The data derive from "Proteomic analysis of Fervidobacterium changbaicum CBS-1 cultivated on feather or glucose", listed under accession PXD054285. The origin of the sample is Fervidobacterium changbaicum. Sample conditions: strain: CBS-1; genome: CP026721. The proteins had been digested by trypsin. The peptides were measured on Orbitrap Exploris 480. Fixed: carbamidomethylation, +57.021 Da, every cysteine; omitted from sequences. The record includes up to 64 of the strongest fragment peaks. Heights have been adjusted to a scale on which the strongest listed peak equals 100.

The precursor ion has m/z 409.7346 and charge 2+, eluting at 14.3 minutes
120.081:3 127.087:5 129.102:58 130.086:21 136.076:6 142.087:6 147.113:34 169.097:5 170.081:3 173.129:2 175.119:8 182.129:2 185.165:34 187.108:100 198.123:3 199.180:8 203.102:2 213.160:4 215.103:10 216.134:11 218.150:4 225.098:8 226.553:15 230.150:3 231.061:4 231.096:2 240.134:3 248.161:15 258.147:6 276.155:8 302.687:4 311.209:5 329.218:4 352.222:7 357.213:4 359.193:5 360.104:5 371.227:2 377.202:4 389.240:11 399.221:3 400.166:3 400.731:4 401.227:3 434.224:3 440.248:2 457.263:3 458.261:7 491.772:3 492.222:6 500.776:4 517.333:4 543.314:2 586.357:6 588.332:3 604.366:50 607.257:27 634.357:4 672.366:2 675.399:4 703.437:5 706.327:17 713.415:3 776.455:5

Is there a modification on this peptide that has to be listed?
No, there is none to report.

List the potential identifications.
DVSKLEK (confidence 0.99)

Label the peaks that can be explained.
| m/z | ion |
|---|---|
| 129.102 | y1-H2O |
| 130.086 | y1-NH3 |
| 147.113 | y1 |
| 187.108 | a2 |
| 198.123 | internal SK-H2O |
| 215.103 | b2 |
| 216.134 | internal SK |
| 258.147 | y2-H2O |
| 276.155 | y2 |
| 302.687 | y5²⁺ |
| 311.209 | internal SKL-H2O |
| 329.218 | internal SKL |
| 352.222 | y6²⁺ |
| 371.227 | y3-H2O |
| 389.240 | y3 |
| 400.731 | precursor-H2O²⁺ |
| 458.261 | internal SKLE |
| 517.333 | y4 |
| 543.314 | b5 |
| 586.357 | y5-H2O |
| 604.366 | y5 |
| 703.437 | y6 |

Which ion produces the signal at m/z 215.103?
That peak, m/z 215.103, is b2: the first 2 residues (DV), charge 1+.